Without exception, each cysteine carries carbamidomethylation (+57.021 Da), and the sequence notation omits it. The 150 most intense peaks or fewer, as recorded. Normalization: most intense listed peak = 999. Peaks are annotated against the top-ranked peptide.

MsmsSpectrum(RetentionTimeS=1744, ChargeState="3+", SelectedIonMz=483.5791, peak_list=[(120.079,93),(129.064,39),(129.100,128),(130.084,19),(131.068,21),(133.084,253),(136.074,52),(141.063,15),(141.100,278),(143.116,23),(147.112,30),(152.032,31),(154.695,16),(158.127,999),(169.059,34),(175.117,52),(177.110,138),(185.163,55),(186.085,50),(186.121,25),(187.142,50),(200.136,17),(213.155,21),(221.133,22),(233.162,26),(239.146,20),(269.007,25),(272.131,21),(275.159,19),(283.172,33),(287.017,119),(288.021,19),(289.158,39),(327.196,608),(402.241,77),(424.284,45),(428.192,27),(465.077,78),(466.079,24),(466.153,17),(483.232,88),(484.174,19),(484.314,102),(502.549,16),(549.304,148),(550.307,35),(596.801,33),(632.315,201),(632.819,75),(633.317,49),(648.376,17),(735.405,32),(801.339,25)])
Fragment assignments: y1 +R = 175.117, y2 +N = 289.158, y3 +L = 402.241, y4 +F = 549.304, y4 2+ = 275.159, y5 +V = 648.376, y6 +S = 735.405, y10 2+ = 596.801, y11 2+ +A = 632.315, b2 +GQ = 186.085, b8 = 801.339, y2-NH3 = 272.131, b2-NH3 = 169.059, F immonium = 120.079, y4 isotope = 550.307, y11 2+ isotope = 632.819, y11 2+ 2nd isotope = 633.317
Peptide: GQAGREDSVFLNR, 0.99
Modified residues: none; Precursor mass error: -0.9 ppm; Bonds covered: 8 of 12; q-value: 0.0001; Observed mass: 1447.715 Da; Stretches of unproven order: G1-Q2, G4-D7

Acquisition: The origin of the sample is Arabidopsis thaliana. Digestion enzyme: trypsin. Note that the data were acquired on Orbitrap Exploris 480 with HCD fragmentation.